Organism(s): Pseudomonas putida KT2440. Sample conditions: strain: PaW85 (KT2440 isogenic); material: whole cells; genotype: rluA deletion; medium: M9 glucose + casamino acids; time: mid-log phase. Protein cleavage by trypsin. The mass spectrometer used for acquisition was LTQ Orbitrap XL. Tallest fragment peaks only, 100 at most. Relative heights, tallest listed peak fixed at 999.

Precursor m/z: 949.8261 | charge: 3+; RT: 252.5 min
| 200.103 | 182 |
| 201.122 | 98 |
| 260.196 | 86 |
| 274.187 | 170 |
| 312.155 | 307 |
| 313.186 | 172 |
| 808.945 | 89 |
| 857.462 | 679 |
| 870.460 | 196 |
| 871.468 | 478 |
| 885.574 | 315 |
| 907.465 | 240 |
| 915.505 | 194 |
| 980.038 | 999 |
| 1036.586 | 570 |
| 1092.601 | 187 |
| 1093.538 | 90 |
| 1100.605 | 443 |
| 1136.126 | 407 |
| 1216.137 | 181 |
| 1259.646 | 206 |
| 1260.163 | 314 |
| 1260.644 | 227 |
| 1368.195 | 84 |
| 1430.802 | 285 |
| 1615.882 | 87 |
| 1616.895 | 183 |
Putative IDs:
1) ISESC[Carbamidomethyl]AQIETLNASTDEIGKILDVIK, 0.90
Modified residues: carbamidomethylation on C5 | Mass error: -0.6 ppm | Intensity explained: 53% | Bond coverage: 11 of 25 | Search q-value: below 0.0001 | Taxon: Pseudomonas putida | Neutral mass: 2846.456 Da | Stretches of unproven order: I1-S2, Q7-I8, T10-L11, N12-A13, S14-I18, G19-V24, I25-K26
Identified fragments:
200.103  internal AQ
201.122  b2
260.196  y2
312.155  b3-H2O
313.186  internal AQI
885.574  y8
915.505  y17 2+
980.038  y18 2+
1100.605  y20 2+
1136.126  y21 2+
1216.137  y22 2+
1259.646  y23 2+
1430.802  y13
1615.882  y15